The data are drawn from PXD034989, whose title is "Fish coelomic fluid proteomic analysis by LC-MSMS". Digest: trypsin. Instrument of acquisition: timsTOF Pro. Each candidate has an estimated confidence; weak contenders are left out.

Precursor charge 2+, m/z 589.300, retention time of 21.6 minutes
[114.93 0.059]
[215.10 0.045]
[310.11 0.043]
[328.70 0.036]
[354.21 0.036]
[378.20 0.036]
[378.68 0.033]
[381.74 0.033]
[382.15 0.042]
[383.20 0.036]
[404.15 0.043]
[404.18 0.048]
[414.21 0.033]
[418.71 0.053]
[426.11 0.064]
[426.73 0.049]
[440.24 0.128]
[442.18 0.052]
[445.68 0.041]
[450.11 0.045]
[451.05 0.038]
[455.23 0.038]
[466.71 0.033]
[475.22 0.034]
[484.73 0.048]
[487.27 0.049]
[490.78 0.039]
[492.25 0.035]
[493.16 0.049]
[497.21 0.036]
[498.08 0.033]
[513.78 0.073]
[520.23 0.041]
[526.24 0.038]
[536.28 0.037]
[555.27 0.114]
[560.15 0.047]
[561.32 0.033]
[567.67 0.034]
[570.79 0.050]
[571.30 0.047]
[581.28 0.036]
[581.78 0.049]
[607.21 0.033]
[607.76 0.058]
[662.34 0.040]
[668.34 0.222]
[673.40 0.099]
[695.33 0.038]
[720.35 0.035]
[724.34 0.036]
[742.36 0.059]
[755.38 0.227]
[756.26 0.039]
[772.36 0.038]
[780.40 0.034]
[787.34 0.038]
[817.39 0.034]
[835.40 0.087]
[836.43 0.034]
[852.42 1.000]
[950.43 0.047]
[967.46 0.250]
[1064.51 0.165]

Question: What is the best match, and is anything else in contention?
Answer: {"LPDPSLDHQR": 0.99}

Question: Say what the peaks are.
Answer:
- 852.42: y7
- 967.46: y8
- 755.38: y6
- 668.34: y5
- 1064.51: y9
- 440.24: y3
- 555.27: y4
- 835.40: y7-NH3
- 950.43: y8-NH3
- 378.20: y6²⁺
- 492.25: b5-H2O
- 720.35: b7-H2O
- 475.22: y8-H2O²⁺

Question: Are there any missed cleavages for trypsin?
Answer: Count: 0.

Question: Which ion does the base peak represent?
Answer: m/z 852.42: y7, the last 7 residues (PSLDHQR), charge 1+.